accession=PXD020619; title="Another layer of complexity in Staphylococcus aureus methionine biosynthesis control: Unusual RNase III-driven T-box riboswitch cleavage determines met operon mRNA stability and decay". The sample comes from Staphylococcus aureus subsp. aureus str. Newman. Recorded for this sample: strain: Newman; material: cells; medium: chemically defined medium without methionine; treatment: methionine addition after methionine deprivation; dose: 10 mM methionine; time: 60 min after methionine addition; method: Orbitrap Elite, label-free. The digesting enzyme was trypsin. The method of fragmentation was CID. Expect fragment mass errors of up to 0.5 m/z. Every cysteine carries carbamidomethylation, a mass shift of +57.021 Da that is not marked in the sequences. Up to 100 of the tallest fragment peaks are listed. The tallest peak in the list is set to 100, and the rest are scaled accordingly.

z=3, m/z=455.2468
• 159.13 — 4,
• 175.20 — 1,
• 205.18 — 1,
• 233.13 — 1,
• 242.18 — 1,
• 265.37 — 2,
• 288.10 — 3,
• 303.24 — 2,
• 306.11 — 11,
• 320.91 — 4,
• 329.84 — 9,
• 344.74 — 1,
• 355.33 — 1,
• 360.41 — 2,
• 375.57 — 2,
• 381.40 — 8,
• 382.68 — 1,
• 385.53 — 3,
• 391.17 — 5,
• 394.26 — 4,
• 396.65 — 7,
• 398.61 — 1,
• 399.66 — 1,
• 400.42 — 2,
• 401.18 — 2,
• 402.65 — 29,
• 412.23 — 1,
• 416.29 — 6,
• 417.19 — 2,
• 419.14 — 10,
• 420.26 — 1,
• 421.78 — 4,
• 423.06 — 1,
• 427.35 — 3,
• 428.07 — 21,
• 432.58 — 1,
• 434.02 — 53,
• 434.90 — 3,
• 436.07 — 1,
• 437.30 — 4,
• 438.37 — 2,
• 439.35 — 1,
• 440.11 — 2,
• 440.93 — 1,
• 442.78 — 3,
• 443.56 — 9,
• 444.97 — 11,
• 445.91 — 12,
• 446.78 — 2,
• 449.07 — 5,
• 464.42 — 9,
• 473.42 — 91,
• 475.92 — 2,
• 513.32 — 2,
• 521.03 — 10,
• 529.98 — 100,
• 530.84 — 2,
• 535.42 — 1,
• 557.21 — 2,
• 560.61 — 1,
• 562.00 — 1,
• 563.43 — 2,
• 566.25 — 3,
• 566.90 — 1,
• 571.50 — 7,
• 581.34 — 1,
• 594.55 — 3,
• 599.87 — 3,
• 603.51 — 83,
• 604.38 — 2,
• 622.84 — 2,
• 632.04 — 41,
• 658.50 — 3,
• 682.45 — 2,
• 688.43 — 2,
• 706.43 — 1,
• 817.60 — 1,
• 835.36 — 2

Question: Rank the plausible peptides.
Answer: TGM(ox)LGTEEIIKR
Reliability: secure, 99%

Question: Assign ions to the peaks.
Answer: 159.13 (b2) | 265.37 (y4^2) | 288.10 (b3-H2O) | 306.11 (b3) | 329.84 (y5^2) | 394.26 (y6^2) | 402.65 (y10^3) | 416.29 (y3) | 417.19 (y3 isotope) | 419.14 (b4) | 420.26 (b4 isotope) | 444.97 (y7^2) | 464.42 (y8-H2O^2) | 473.42 (y8^2) | 521.03 (y9-H2O^2) | 529.98 (y9^2) | 603.51 (y10^2) | 632.04 (y11^2) | 658.50 (y5)